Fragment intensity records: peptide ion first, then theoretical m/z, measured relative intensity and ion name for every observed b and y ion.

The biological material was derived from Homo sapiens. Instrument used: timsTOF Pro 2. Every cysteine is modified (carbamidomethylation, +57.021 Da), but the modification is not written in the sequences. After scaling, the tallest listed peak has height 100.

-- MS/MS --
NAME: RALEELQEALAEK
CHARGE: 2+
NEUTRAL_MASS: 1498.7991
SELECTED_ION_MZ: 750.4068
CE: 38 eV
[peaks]
1353.70 8 "b12"
1153.62 51 "b10"
1040.54 38 "b9"
969.50 30 "b8"
840.46 17 "b7"
531.31 28 "y5"
470.27 15 "b4"
276.16 100 "y2"

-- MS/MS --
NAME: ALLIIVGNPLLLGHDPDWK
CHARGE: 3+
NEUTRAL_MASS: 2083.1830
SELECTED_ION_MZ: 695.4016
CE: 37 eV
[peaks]
1290.68 41 "y11"
1193.63 13 "y10"
1080.55 43 "y9"
967.46 48 "y8"
950.54 40 "y17++"
894.00 78 "y16++"
854.38 35 "y7"
837.45 36 "y15++"
780.91 43 "y14++"
645.85 35 "y11++"
545.27 100 "y4"
411.30 35 "b4"
333.19 25 "y2"
298.21 48 "b3"

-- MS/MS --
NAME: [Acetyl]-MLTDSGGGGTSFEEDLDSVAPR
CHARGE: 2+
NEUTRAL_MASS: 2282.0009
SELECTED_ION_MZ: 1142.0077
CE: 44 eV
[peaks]
1006.41 60 "b11"
704.29 33 "b7"
644.34 13 "y6"
590.25 74 "b5"
343.21 100 "y3"

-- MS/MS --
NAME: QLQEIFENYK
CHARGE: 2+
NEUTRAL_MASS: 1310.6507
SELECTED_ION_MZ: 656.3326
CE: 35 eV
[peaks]
1183.60 15 "y9"
1165.55 52 "b9"
1070.52 74 "y8"
942.46 61 "y7"
813.41 100 "y6"
700.33 40 "y5"
612.34 33 "b5"
553.26 44 "y4"
499.25 52 "b4"
424.22 75 "y3"
370.21 33 "b3"
310.18 43 "y2"
242.15 42 "b2"

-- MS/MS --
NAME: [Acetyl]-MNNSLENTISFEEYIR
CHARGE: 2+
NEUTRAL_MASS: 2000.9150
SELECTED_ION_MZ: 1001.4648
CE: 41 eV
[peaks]
1400.67 8 "y11"
1271.63 23 "y10"
1157.58 20 "y9"
1056.54 47 "y8"
946.39 39 "b8"
943.45 45 "y7"
856.42 41 "y6"
845.35 55 "b7"
731.30 67 "b6"
709.35 36 "y5"
602.26 8 "b5"
580.31 47 "y4"
489.18 85 "b4"
451.27 30 "y3"
402.14 58 "b3"
288.20 100 "y2"

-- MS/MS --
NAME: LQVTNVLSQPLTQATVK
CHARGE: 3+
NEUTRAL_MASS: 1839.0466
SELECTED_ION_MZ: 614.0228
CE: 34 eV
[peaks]
1185.68 11 "y11"
1072.60 15 "y10"
985.57 13 "y9"
857.51 100 "y8"
855.49 18 "b8"
768.46 16 "b7"
760.46 15 "y7"
655.38 46 "b6"
647.37 67 "y6"
593.35 13 "y11++"
556.31 36 "b5"
546.32 28 "y5"
493.29 27 "y9++"
442.27 14 "b4"
429.26 25 "y8++"
418.27 13 "y4"
347.23 37 "y3"
341.22 22 "b3"
324.19 13 "y6++"
242.15 33 "b2"